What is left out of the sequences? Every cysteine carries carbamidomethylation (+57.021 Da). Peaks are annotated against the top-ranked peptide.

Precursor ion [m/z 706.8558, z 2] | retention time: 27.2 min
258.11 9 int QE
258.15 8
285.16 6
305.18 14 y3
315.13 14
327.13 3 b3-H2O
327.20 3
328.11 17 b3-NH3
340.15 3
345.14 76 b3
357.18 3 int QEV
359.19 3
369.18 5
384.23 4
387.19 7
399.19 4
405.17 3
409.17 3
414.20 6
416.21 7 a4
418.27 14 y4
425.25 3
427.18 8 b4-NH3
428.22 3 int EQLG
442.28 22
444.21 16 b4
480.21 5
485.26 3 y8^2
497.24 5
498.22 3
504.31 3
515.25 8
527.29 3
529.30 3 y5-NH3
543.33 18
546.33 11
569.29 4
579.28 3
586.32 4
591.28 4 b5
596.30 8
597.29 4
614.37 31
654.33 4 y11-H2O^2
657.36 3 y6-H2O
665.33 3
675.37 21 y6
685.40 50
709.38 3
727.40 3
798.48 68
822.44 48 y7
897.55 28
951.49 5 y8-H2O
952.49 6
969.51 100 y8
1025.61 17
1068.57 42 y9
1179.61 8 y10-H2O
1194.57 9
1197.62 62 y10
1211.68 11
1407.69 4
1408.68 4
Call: SQEVFFEQLGTK
Probability correct: 99%
Chemical formula: C64H97N15O21 | Precursor error: -0.9 ppm | Intensity explained: 53% | Backbone bonds with an ion: 7 of 11 | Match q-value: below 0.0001 | Protein match: Phosphoenolpyruvate carboxykinase [GTP] (pckG, Q1DCV2) | Location: 568-579 | Precursor neutral mass: 1411.697 Da | Order not fixed by the main ion series: S1-Q2, E7-Q8, G10-K12
Probable co-eluting peptide: SLGEQVLAATPGLR, 2+, precursor 706.40. Ions: b3 258.15, b4 387.19, y4 442.28, b5 515.25, y5 543.33, y6 614.37, y7 685.40, b7 727.40, y8 798.48, y9 897.55, y10 1025.61, y12 1211.68

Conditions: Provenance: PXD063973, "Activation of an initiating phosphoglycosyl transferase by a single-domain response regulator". Sample species: Myxococcus xanthus DK 1622. The sample: strain: DK1622 background; material: cells. Digestion was done with trypsin. Data were collected with HCD fragmentation on Orbitrap Exploris 480.